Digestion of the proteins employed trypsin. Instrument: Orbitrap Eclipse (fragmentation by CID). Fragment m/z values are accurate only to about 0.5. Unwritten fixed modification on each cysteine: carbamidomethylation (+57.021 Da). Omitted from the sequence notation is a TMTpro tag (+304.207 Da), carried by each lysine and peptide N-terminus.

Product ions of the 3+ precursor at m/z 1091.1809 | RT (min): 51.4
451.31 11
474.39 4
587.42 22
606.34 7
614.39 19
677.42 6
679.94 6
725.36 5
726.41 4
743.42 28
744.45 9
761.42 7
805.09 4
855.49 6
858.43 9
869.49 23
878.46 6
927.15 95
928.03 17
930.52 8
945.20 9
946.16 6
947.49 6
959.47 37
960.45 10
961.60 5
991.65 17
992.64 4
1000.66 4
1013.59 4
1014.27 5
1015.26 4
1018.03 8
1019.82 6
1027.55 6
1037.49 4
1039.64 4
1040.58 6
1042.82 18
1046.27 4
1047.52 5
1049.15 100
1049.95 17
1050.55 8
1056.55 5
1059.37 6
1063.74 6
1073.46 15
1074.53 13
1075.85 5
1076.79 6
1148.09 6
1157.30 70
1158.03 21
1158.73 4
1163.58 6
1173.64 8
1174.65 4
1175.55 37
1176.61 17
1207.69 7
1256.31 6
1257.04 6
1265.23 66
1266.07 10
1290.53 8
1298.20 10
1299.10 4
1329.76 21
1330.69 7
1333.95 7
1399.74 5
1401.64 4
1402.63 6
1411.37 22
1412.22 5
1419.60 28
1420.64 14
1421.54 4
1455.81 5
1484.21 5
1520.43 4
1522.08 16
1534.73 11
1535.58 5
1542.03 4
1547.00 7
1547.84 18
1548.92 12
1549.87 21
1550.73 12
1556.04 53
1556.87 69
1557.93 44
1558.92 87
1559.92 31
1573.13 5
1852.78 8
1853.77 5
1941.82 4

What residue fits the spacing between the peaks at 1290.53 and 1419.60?
Here the gap is 129.07, a match for glutamate (E) with its residue mass of 129.04.

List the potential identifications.
GLMAGGRPEGQYSEDEDTDTDEYK, confident

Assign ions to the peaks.
- y1, 451.31
- b7++, 474.39
- b9++, 587.42
- b3, 606.34
- y2, 614.39
- b4, 677.42
- b11++, 679.94
- y3-H2O, 725.36
- y3, 743.42
- y3 iso1, 744.45
- b12++, 761.42
- b13++, 805.09
- y4, 858.43
- b14++, 869.49
- b15++, 927.15
- b7-NH3, 930.52
- b7, 947.49
- y5, 959.47
- y5 iso1, 960.45
- b16++, 991.65
- b8-NH3, 1027.55
- b17++, 1049.15
- y6-H2O, 1056.55
- y6, 1074.53
- b19-H2O++, 1148.09
- b19++, 1157.30
- b9, 1173.64
- b9 iso1, 1174.65
- y7, 1175.55
- y7 iso1, 1176.61
- b20++, 1207.69
- b21++, 1265.23
- y8, 1290.53
- y20++, 1298.20
- b22++, 1329.76
- y9-H2O, 1401.64
- b23++, 1411.37
- y9, 1419.60
- y9 iso1, 1420.64
- y23++, 1455.81
- y10, 1534.73
- y10 iso1, 1535.58
- b15, 1852.78
- b15 iso1, 1853.77

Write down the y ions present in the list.
y1, y2, y3, y4, y5, y6, y7, y8, y9, y10, y20 and y23.

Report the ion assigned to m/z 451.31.
m/z 451.31 is assigned as y1, that is, the last residue (K), charge 1+.

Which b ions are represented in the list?
b3, b4, b7, b9, b11, b12, b13, b14, b15, b16, b17, b19, b20, b21, b22 and b23.